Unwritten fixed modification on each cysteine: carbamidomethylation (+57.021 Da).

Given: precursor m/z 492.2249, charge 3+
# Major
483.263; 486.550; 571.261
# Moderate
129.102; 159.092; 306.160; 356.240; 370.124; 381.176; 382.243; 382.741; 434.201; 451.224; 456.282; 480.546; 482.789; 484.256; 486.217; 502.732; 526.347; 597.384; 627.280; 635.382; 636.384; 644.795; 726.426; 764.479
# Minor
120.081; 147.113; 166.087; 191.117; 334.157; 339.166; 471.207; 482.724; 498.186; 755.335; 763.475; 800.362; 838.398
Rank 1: WFHHRFPCCK 0.99
Modifications: only the fixed ones; Elemental formula: C68H91N21O13S2; Theoretical neutral mass: 1473.6547 Da; Bonds covered: 5 of 9
Ion assignments:
- 120.081: F immonium
- 129.102: y1-H2O
- 147.113: y1
- 159.092: W immonium
- 306.160: a2
- 334.157: b2
- 381.176: y8+++
- 434.201: y6++
- 486.550: parent-NH3+++
- 502.732: y7++
- 571.261: y8++
- 644.795: y9++

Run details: Recorded for this sample: run type: standard. Fragmentation mode: HCD. The peptides are synthetic standards.